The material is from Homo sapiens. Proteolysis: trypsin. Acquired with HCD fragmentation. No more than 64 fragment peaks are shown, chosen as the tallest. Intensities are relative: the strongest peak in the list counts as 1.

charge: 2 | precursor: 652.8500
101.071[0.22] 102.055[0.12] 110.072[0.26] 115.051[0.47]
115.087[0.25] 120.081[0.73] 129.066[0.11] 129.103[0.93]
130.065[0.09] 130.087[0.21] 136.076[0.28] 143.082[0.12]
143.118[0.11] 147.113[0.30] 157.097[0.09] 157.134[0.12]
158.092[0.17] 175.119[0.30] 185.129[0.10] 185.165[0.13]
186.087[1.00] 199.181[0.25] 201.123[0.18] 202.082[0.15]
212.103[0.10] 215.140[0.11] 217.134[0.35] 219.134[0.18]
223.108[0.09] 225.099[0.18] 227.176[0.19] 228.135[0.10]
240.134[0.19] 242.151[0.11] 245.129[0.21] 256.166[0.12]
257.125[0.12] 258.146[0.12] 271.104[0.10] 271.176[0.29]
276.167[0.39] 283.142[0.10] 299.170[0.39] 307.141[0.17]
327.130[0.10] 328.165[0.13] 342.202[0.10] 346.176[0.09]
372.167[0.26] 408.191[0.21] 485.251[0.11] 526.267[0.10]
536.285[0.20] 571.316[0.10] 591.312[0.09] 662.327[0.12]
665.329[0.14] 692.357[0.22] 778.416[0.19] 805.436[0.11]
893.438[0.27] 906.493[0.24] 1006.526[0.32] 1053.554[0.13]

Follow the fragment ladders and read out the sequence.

The precursor ion (m/z 652.8500, charge 2+) has a neutral mass of 1303.685 Da.

y ladder from the C-terminus, baseline water + proton = 19.018:
y1 147.113: +128.095 = K
y2 307.141: +160.028 = C(+57.02)
y3 408.191: +101.050 = T
y4 536.285: +128.094 = K
y5 665.329: +129.044 = E
y6 778.416: +113.087 = L/I
y7 893.438: +115.022 = D
y8 1006.526: +113.088 = L/I
MH+ exceeds the last y ion by 298.17, corresponding to an unresolved gap

Start at 1.007 (a proton) and follow the b series from the N-terminus:
b ion 115.051: +114.044 = possibly N, or G + G
b ion 186.087: +71.036 = A
b ion 299.170: +113.083 = L/I

These steps get as far as (114.044 Da)ALLDLEKTC[+57.0215]K, leaving the gaps open. L stands for leucine or isoleucine, which have the same mass.

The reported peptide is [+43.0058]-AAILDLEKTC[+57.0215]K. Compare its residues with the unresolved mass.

- [+43.0058]-A: calculated 114.043, observed 114.044
Calculated mass 1303.681 Da; observed 1303.685 Da.

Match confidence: almost certain
Assigned peaks: 186.09: b2+ | 129.10: y1-H2O+ | 115.05: b1+ | 299.17: b3+ | 1006.53: y8+ | 147.11: y1+ | 271.18: a3+ | 893.44: y7+ | 130.09: y1-NH3+ | 408.19: y3+ | 536.29: y4+ | 778.42: y6+ | 307.14: y2+ | 158.09: a2+ | 665.33: y5+ | 102.06: imm E | 342.20: internal ILD